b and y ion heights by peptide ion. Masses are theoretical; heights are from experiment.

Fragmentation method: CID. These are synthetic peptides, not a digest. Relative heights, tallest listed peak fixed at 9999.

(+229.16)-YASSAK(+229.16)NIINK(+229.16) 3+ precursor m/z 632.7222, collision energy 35
358.747 200 [y4 2+]
376.276 2099 [y1]
393.234 2199 [b1]
464.271 1700 [b2]
490.319 4299 [y2]
533.818 4099 [b6 2+]
551.303 1000 [b3]
590.840 9999 [b7 2+]
594.397 1500 [y6 2+]
603.403 5898 [y3]
638.335 700 [b4]
647.382 6601 [b8 2+]
673.432 900 [y8 2+]
703.924 5600 [b9 2+]
709.372 800 [b5]
716.487 3798 [y4]
752.467 7597 [y10 2+]
760.945 4299 [b10 2+]
830.530 2300 [y5]
1066.630 100 [b6]
1180.673 200 [b7]
1293.757 300 [b8]
1406.841 200 [b9]

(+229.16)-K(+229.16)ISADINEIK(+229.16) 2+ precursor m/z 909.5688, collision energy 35
376.276 3401 [y1]
487.308 500 [b5 2+]
489.360 2800 [y2]
543.850 300 [b6 2+]
559.816 900 [y8 2+]
587.428 3501 [b1]
600.871 400 [b7 2+]
618.402 700 [y3]
665.393 1400 [b8 2+]
700.512 1500 [b2]
721.935 500 [b9 2+]
732.445 1400 [y4]
787.544 1000 [b3]
845.529 9999 [y5]
858.581 700 [b4]
960.556 900 [y6]
973.608 7699 [b5]
1031.593 700 [y7]
1086.692 800 [b6]
1118.625 1899 [y8]
1200.735 1100 [b7]
1231.710 2900 [y9]
1329.778 3701 [b8]
1442.862 2700 [b9]

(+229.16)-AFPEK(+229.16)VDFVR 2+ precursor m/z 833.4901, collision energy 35
274.187 100 [y2]
301.207 1999 [b1]
421.256 7402 [y3]
448.276 2700 [b2]
496.808 700 [y6 2+]
516.318 200 [b5 2+]
536.283 500 [y4]
545.328 100 [b3]
561.329 100 [y7 2+]
565.852 300 [b6 2+]
609.856 2600 [y8 2+]
623.366 3501 [b7 2+]
635.351 500 [y5]
674.371 1899 [b4]
683.390 2600 [y9 2+]
696.900 1500 [b8 2+]
746.434 2199 [b9 2+]
992.609 1899 [y6]
1031.629 600 [b5]
1121.652 300 [y7]
1130.697 600 [b6]
1218.704 6201 [y8]
1245.724 9999 [b7]
1365.773 2099 [y9]
1392.793 600 [b8]
1491.861 2800 [b9]

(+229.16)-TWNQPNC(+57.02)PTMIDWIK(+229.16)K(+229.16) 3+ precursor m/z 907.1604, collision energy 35
331.218 244 [b1]
367.270 244 [y2 2+]
376.276 1463 [y1]
423.812 244 [y3 2+]
517.297 3901 [b2]
574.366 975 [y5 2+]
631.340 1219 [b3]
696.428 366 [y7 2+]
733.534 1950 [y2]
746.952 244 [y8 2+]
759.399 2927 [b4]
795.478 1219 [y9 2+]
846.618 1586 [y3]
856.451 1219 [b5]
875.493 9999 [y10 2+]
932.515 244 [y11 2+]
970.494 732 [b6]
981.041 4023 [y12 2+]
1032.697 1219 [y4]
1045.071 122 [y13 2+]
1102.092 366 [y14 2+]
1130.525 1097 [b7]
1147.724 1341 [y5]
1172.603 975 [b15 2+]
1195.132 488 [y15 2+]
1227.578 244 [b8]
1260.808 854 [y6]
1328.625 244 [b9]
1391.849 244 [y7]
1459.666 122 [b10]
1492.896 122 [y8]
1572.750 122 [b11]
1589.949 488 [y9]
1687.777 975 [b12]

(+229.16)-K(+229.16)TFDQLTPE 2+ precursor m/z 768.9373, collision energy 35
245.113 500 [y2]
346.161 200 [y3]
539.818 1200 [b5 2+]
587.428 300 [b1]
596.361 2199 [b6 2+]
646.884 9999 [b7 2+]
695.411 500 [b8 2+]
950.571 800 [b4]
1078.630 200 [b5]
1191.714 400 [b6]
1292.761 1400 [b7]

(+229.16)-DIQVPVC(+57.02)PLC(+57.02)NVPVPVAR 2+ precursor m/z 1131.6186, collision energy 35
345.197 900 [b1]
442.277 400 [y4]
458.281 1200 [b2]
541.346 200 [y5]
586.340 5600 [b3]
638.398 1400 [y6]
685.408 5497 [b4]
737.467 200 [y7]
782.461 300 [b5]
789.418 100 [y14 2+]
838.952 200 [y15 2+]
851.510 400 [y8]
881.529 900 [b6]
959.524 200 [y17 2+]
1011.540 600 [y9]
1041.560 700 [b7]
1138.613 100 [b8]
1221.677 1800 [y11]
1381.708 1000 [y12]
1411.728 100 [b10]
1525.770 200 [b11]
1577.829 9999 [y14]
1624.839 800 [b12]
1676.897 700 [y15]
1804.956 500 [y16]
1820.960 300 [b14]
1918.013 400 [b15]

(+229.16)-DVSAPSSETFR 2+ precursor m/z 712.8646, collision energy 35
322.187 500 [y2]
345.197 8197 [b1]
363.674 100 [y6 2+]
423.235 4199 [y3]
444.266 3601 [b2]
531.298 5400 [b3]
552.278 700 [y4]
602.335 9999 [b4]
639.310 600 [y5]
699.387 400 [b5]
726.342 400 [y6]
786.419 1700 [b6]
823.394 9999 [y7]
873.452 1200 [b7]
894.432 3401 [y8]
981.464 9599 [y9]
1002.494 5800 [b8]
1080.532 8398 [y10]
1103.542 2300 [b9]
1250.610 1800 [b10]

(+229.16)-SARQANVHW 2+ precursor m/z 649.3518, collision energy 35
317.202 200 [b1]
342.156 1600 [y2]
372.222 100 [b5 2+]
388.239 100 [b2]
429.243 1400 [b6 2+]
441.224 200 [y3]
478.777 1400 [b7 2+]
544.340 700 [b3]
547.307 9999 [b8 2+]
555.267 300 [y4]
626.305 800 [y5]
672.399 100 [b4]
743.436 300 [b5]
754.363 100 [y6]
857.479 900 [b6]
910.464 200 [y7]
956.547 3798 [b7]
981.501 200 [y8]
1093.606 200 [b8]

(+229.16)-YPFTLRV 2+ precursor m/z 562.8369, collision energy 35
274.187 100 [y2]
366.724 100 [y6 2+]
387.271 200 [y3]
393.234 6498 [b1]
488.319 300 [y4]
490.286 1500 [b2]
504.297 5097 [b6 2+]
635.388 300 [y5]
637.355 1300 [b3]
732.440 9999 [y6]
738.402 2300 [b4]
851.486 1899 [b5]

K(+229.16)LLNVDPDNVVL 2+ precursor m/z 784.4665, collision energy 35
471.349 300 [b2]
505.316 100 [b7 2+]
562.829 200 [b8 2+]
584.433 400 [b3]
619.851 600 [b9 2+]
656.361 1200 [y6]
669.385 9999 [b10 2+]
698.476 300 [b4]
718.919 9198 [b11 2+]
771.388 500 [y7]
797.545 1100 [b5]
870.457 100 [y8]
912.572 1999 [b6]
984.500 200 [y9]
1097.584 100 [y10]
1124.651 200 [b8]
1238.694 100 [b9]
1337.763 100 [b10]

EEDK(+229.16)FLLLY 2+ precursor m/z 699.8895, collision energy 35
295.165 700 [y2]
374.119 100 [b3]
408.249 200 [y3]
496.269 800 [b6 2+]
521.333 100 [y4]
552.811 1500 [b7 2+]
609.353 9999 [b8 2+]
668.402 400 [y5]
731.377 200 [b4]
878.446 200 [b5]
991.530 600 [b6]
1104.614 1100 [b7]